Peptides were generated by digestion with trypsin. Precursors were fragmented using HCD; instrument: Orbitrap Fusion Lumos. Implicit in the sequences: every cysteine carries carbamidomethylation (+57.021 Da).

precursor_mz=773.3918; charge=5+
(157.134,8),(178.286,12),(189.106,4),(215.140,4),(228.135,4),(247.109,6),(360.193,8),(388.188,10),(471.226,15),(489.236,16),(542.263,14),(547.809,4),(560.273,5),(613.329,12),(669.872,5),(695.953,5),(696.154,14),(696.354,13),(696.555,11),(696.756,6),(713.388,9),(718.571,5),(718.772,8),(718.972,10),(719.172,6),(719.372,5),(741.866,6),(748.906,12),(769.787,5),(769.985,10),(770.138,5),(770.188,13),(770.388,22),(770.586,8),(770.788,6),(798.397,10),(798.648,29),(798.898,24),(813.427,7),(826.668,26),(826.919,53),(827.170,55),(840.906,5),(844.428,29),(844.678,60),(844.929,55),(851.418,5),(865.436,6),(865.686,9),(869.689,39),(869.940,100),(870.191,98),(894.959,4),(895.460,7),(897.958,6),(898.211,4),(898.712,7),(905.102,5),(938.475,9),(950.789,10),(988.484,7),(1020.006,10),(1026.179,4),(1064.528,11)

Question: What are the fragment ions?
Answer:
y9++: 547.81
y10++: 613.33
y11++: 669.87
y12++: 713.39
y13++: 748.91
y14++: 813.43
y15++: 894.96
y16++: 938.48
y17++: 1020.01
y22+++: 905.10
y23+++: 950.79
y24+++: 988.48
y25+++: 1026.18
y29^5: 695.95
y30^5: 718.57
b3+: 388.19
b4+: 489.24
b5+: 560.27
b4-H2O+: 471.23
b5-H2O+: 542.26
a2+: 247.11
a3+: 360.19
p-H2O^5: 769.79
p-NH3^5: 769.99
y29^5 isotope: 696.15
y29^5 2nd isotope: 696.35
y29^5 3rd isotope: 696.56
y30^5 isotope: 718.77
y30^5 2nd isotope: 718.97
y30^5 3rd isotope: 719.17
p-NH3^5 isotope: 770.19
p-NH3^5 2nd isotope: 770.39
p-NH3^5 3rd isotope: 770.59
y15++ isotope: 895.46

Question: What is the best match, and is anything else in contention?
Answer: {"(-17.03)-QYITALNIIHYMHDKYSYEASLMALHDRDVIR": 0.99}